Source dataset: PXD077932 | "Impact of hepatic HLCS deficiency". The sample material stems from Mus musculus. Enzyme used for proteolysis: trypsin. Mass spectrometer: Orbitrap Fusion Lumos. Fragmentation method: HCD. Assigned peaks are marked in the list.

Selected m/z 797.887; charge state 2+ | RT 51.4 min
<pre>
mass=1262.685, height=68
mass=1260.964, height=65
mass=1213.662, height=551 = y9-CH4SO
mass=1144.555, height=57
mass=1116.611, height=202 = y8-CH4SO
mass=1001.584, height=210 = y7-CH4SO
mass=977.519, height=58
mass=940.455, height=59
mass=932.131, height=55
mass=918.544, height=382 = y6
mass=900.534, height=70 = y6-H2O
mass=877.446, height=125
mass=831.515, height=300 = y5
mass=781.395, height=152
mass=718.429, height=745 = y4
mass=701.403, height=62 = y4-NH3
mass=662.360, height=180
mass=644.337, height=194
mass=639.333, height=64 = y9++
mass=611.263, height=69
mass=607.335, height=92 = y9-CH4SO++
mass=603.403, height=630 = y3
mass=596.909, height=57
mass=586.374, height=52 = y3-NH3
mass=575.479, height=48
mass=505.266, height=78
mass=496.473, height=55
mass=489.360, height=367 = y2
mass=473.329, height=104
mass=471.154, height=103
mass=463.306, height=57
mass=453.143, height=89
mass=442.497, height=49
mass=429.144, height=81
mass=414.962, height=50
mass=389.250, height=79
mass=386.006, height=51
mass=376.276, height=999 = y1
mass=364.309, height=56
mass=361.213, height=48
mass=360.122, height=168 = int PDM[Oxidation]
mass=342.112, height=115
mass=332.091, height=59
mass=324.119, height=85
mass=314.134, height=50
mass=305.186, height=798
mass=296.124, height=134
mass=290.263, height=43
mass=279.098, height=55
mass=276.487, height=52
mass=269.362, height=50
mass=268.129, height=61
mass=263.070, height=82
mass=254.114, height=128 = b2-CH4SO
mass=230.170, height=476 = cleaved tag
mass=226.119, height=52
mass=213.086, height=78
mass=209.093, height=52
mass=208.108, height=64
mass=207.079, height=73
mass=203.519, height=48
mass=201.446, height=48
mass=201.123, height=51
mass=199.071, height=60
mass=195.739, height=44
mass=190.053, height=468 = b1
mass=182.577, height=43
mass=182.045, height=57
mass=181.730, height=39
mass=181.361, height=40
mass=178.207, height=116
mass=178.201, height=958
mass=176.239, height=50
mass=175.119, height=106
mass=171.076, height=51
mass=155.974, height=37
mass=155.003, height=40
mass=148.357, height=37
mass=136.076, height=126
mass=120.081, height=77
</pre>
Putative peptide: [Acetyl]-M[Oxidation]QPDM[Oxidation]SLDNIK[TMT6plex] [firm, 99%]
Modified residues: acetylation on the N-terminus, oxidation on M1, oxidation on M5 and a TMT 6/10/11-plex tag on K11
Molecular formula: C63[13C]4H112N15[15N]O24S2
Calculated mass: 1593.7581 Da
Share of listed intensity explained: 50%
Bond coverage: 8 of 10
Source protein: Receptor-interacting serine/threonine-protein kinase 1 (Ripk1, Q60855)
Residues: 1-11
Protein's organism: Mus musculus
Observed mass: 1593.759 Da
Order not fixed by the main ion series: P3-M5